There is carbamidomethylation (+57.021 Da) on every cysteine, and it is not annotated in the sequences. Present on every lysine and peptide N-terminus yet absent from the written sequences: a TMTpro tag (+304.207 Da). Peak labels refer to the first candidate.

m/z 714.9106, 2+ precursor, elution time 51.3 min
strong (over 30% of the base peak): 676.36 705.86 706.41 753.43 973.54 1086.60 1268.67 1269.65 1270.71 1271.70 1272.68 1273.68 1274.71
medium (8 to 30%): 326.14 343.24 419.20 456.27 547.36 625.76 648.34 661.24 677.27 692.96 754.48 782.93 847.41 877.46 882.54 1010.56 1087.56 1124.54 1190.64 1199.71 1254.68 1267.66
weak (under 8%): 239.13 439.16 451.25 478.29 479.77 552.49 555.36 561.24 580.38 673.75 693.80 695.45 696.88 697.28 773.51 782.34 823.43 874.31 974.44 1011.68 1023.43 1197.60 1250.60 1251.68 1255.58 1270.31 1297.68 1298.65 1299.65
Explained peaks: y3 +PAR (343.24), y4 +L (456.27), y5 +V (555.36), y7 +PT (753.43), y8 +E (882.54), y9 +Q (1010.56), b1 +N (419.20), b2 +Q (547.36), b3 +E (676.36), b4 +P (773.51), b6 +TV (973.54), b7 +L (1086.60), b9 +PA (1254.68), y3-NH3 (326.14), a3 (648.34), p-H2O++ (705.86), b3 isotope (677.27), y7 isotope (754.48), b6 isotope (974.44), y9 isotope (1011.68), b7 isotope (1087.56), b9 isotope (1255.58)
Possible identities:
1. NQEPTVLPAR (confidence 99%)
PTMs: only the fixed ones
Molecular formula: C56[13C]7H106N16[15N]2O19
Explained intensity: 42%
Protein match: DNA gyrase subunit A (gyrA, A0ABY3WC00)
Taxon: Streptomyces formicae
Order taken from the database: P8-A9

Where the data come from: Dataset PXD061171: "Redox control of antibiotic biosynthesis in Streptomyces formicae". The biological source of the sample is Streptomyces formicae. Enzyme used for proteolysis: trypsin. Spectra were recorded on Orbitrap Eclipse using CID fragmentation. Fragments were measured at unit resolution, so match them within 0.5 m/z.